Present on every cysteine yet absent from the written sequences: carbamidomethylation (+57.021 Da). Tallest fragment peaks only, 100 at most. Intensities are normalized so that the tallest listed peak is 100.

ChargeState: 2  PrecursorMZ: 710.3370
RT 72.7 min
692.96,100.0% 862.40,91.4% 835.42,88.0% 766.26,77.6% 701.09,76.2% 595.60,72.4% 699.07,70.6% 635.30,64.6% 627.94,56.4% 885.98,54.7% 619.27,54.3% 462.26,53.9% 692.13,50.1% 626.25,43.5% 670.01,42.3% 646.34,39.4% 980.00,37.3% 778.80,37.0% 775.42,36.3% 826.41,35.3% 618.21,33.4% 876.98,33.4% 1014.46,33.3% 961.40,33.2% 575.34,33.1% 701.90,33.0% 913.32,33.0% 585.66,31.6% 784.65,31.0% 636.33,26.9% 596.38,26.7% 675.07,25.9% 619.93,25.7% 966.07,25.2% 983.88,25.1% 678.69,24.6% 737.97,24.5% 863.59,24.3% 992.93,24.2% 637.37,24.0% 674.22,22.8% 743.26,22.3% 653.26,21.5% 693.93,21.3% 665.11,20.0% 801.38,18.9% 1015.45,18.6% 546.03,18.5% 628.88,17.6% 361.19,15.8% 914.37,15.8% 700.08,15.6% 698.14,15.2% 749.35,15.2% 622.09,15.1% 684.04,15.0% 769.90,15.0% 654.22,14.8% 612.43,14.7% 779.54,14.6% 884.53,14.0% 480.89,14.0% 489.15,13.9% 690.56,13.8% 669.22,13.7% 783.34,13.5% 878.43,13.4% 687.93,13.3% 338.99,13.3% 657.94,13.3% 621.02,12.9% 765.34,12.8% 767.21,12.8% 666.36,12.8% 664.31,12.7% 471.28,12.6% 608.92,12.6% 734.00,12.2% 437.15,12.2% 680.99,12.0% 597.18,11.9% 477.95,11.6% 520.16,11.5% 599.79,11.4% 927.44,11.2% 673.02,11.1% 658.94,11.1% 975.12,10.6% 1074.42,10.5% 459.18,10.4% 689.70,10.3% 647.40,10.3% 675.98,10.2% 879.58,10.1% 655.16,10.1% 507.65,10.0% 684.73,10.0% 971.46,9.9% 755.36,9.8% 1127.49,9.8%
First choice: EYLTFFCLGNR, very likely
Chemical formula: C65H94N16O18S
Calculated mass: 1418.6653 Da
Mass error: -4.1 ppm
Order not shown by the fragments: E1-Y2, G9-R11
Interpreted peaks:
459.18 → y4
619.27 → y5
766.26 → y6
913.32 → y7
1014.46 → y8
1127.49 → y9
801.38 → b6
961.40 → b7
1074.42 → b8
489.15 → b4-H2O
783.34 → b6-H2O
701.09 → precursor-H2O++
767.21 → y6 isotope
914.37 → y7 isotope
1015.45 → y8 isotope

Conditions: Proteins were subjected to digestion with trypsin. Frag. method: CID. Fragment tolerance: 0.5 m/z.